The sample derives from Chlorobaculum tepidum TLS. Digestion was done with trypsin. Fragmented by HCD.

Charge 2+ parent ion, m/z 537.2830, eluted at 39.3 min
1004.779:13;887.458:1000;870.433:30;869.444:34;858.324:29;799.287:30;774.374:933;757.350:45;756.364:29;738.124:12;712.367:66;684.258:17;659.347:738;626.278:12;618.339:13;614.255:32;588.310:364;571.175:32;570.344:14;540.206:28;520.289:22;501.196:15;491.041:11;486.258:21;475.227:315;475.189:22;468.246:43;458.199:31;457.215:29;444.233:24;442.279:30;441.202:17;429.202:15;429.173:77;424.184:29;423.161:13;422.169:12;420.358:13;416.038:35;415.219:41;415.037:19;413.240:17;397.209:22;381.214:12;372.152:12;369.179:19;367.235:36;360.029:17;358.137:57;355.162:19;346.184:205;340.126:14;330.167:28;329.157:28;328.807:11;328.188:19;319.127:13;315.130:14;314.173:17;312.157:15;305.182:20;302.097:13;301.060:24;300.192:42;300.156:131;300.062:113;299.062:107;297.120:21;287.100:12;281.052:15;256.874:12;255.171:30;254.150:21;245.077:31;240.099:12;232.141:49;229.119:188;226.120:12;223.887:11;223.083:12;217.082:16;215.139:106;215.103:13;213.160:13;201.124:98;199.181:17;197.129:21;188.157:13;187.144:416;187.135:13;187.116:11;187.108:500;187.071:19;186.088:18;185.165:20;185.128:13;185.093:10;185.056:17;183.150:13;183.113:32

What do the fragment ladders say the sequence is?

Converting the precursor at m/z 537.2830 (2+) to neutral mass gives 1072.551 Da.

y series, read from the C-terminus, beginning at water plus a proton (19.018):
y2 232.141: +213.123 = a mass that would fit G + R, or N + V
y3 346.184: +114.043 = N
y4 475.227: +129.043 = E
y5 588.310: +113.083 = L/I
y6 659.347: +71.037 = A
y7 774.374: +115.027 = D
y8 887.458: +113.084 = L/I
Taking the last y ion from MH+ leaves 186.10 = a mass that would fit S + V

b ions: N-terminus first, starting mass one proton (1.007):
b2 187.108: +186.101 = a mass that would fit S + V
b3 300.192: +113.084 = L/I
b4 415.219: +115.027 = D
b5 486.258: +71.039 = A

Partial sequence: <gap 186.101>LDALEN<gap 213.123>. Each L may be isoleucine.

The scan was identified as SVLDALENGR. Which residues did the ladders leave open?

- SV: calculated 186.100, observed 186.101
- GR: calculated 213.123, observed 213.123
Peptide mass: 1072.551 Da (calculated).

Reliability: 99%
Peaks accounted for: [(232.141, "y2"), (346.184, "y3"), (475.227, "y4"), (588.310, "y5"), (659.347, "y6"), (774.374, "y7"), (887.458, "y8"), (444.233, "y8 2+"), (187.108, "b2"), (300.192, "b3"), (415.219, "b4"), (486.258, "b5"), (329.157, "y3-NH3"), (457.215, "y4-H2O"), (458.199, "y4-NH3"), (756.364, "y7-H2O"), (757.350, "y7-NH3"), (869.444, "y8-H2O"), (870.433, "y8-NH3"), (397.209, "b4-H2O"), (468.246, "b5-H2O"), (185.128, "int(AL)"), (185.165, "int(VL-CO)"), (187.071, "int(DA)"), (201.124, "int(LD-CO)"), (213.160, "int(VL)"), (229.119, "int(LD)"), (300.156, "int(LDA)"), (314.173, "int(ALE)"), (328.188, "int(VLD)"), (413.240, "int(LDAL)"), (429.202, "int(DALE)")]